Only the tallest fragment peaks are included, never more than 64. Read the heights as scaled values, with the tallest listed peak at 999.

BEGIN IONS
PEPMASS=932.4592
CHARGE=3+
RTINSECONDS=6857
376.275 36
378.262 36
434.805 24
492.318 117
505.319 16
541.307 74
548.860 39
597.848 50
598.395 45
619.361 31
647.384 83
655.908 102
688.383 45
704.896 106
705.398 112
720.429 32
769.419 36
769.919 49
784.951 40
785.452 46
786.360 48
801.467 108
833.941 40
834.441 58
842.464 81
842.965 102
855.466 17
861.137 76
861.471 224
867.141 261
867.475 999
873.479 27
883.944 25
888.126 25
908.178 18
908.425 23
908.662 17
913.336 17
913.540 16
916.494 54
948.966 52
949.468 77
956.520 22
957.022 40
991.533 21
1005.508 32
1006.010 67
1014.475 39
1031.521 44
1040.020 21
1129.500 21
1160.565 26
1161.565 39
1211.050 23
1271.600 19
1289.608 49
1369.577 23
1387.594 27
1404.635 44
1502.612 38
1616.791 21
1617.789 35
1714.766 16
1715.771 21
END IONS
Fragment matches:
376.28  y1 +K[TMT6plex]
505.32  y2 +E
619.36  y3 +N
786.36  y4 +S[Phospho]
1014.48  y6 +DI
1129.50  y7 +D
1387.59  y9 +EE
1502.61  y10 +D
1714.77  y12 +LV
541.31  b5 2+
597.85  b6 2+ +L
647.38  b7 2+ +V
704.90  b8 2+ +D
769.42  b9 2+ +E
833.94  b10 2+ +E
948.97  b12 2+ +DD
1005.51  b13 2+ +I
688.38  y4-H3PO4
801.47  y5-H3PO4
916.49  y6-H3PO4
1031.52  y7-H3PO4
1160.57  y8-H3PO4
1289.61  y9-H3PO4
1369.58  y9-H2O
1404.64  y10-H3PO4
1616.79  y12-H3PO4
378.26  b3-H3PO4 2+
434.81  b4-H3PO4 2+
492.32  b5-H3PO4 2+
548.86  b6-H3PO4 2+
598.40  b7-H3PO4 2+
655.91  b8-H3PO4 2+
720.43  b9-H3PO4 2+
784.95  b10-H3PO4 2+
842.46  b11-H3PO4 2+
956.52  b13-H3PO4 2+
1040.02  b14-H3PO4 2+
1161.57  b16-H3PO4 2+
705.40  b8 2+ isotope
769.92  b9 2+ isotope
785.45  b10-H3PO4 2+ isotope
834.44  b10 2+ isotope
842.97  b11-H3PO4 2+ isotope
949.47  b12 2+ isotope
957.02  b13-H3PO4 2+ isotope
1006.01  b13 2+ isotope
1617.79  y12-H3PO4 isotope
1715.77  y12 isotope
Call: [TMT6plex]-K[TMT6plex]VS[Phospho]IDLVDEEDDIS[Phospho]NEK[TMT6plex]
Assignment confidence: 99%
Elemental formula: C105[13C]12H196N23[15N]3O47P2; Monoisotopic mass: 2794.3535 Da; Intensity explained: 57%; Observed mass: 2794.356 Da

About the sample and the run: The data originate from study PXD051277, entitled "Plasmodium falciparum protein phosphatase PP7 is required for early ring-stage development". The specimen is from Plasmodium falciparum 3D7. Sample details: strain: 3D7 DiCre PP7-HA:loxP; material: schizonts (saponin-lysed parasite pellet); medium: RPMI 1640 with Albumax II in human erythrocytes; extract: SMOAC phosphopeptide enrichment, basic reversed-phase fractionation; tmt channels: vehicle (DMSO) vs rapamycin-induced PP7 disruption, 5 each; fraction: fraction 4. The digesting enzyme was trypsin. MS2 spectra: CID, acquired on Orbitrap Eclipse.